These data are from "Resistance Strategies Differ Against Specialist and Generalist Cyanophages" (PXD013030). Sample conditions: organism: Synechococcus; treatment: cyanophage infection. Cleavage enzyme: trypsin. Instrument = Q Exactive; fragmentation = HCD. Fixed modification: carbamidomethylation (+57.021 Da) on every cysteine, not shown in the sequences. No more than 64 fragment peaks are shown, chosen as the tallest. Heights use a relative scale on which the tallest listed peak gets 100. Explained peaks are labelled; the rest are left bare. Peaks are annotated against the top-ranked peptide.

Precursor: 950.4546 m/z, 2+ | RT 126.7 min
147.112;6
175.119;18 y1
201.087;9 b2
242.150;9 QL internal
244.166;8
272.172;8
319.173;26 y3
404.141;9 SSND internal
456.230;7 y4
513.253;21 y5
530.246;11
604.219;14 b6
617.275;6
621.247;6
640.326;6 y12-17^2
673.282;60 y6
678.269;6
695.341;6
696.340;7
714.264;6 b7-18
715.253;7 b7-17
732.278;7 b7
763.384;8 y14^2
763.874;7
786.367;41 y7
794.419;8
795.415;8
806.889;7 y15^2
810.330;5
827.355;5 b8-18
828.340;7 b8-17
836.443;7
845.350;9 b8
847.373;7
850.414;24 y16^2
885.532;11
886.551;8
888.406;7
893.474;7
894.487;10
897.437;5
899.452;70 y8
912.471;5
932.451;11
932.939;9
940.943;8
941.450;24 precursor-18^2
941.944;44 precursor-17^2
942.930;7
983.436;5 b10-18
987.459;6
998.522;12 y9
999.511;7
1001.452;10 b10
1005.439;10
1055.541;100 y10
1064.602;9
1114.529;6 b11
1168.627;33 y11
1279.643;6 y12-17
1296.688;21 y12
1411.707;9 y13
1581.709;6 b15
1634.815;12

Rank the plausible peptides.
AESSNDQLGVLICGHGSR
P(correct): 0.99

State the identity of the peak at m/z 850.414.
m/z 850.414 is assigned as y16^2, that is, the last 16 residues (SSNDQLGVLICGHGSR), charge 2+.

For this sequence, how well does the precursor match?
Referenced to the computed m/z of 950.4525, the error is +2.2 ppm.